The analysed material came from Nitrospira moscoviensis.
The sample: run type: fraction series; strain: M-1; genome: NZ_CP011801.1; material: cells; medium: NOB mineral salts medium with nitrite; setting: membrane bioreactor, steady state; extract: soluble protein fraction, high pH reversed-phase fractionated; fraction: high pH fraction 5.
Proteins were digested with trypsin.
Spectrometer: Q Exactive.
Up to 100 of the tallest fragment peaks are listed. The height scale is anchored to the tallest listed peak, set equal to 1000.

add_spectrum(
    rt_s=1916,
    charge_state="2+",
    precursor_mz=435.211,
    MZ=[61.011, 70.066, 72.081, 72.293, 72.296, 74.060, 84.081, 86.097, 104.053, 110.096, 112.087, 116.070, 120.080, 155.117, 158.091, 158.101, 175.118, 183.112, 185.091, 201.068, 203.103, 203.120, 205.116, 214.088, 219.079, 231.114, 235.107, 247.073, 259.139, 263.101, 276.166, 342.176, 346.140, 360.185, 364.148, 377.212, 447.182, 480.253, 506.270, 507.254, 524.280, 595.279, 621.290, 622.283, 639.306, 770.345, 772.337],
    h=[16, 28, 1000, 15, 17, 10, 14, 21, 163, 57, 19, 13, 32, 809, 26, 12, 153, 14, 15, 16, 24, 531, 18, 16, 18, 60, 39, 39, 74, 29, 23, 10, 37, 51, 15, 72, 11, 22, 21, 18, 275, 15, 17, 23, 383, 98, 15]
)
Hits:
1) VMDFTTR, 99%
Modified residues: none
Elemental formula: C37H60N10O12S
Monoisotopic mass: 868.4113 Da
Bond coverage: 6 of 6
Source protein: Bacterioferritin (bfrA, A0A0K2G9N6)
Residues: 111-117
Organism: Nitrospira moscoviensis
Measured neutral mass: 868.407 Da
Order taken from the database: none
Annotated peaks: 72.081 is Imm-V, 74.060 is Imm-T, 104.053 is Imm-M, 112.087 is Imm-R-NH3, 120.080 is Imm-F, 158.091 is y_1-NH3, 175.118 is y_1, 185.091 is internal TT-H2O, 203.103 is internal TT, 203.120 is a_2, 219.079 is internal MD-CO, 231.114 is b_2, 235.107 is internal DF-CO, 247.073 is internal MD, 259.139 is y_2-NH3, 263.101 is internal DF, 276.166 is y_2, 346.140 is b_3, 360.185 is y_3-NH3, 364.148 is internal DFT, 377.212 is y_3, 506.270 is y_4-H2O, 507.254 is y_4-NH3, 524.280 is y_4, 621.290 is y_5-H2O, 622.283 is y_5-NH3, 639.306 is y_5, 770.345 is y_6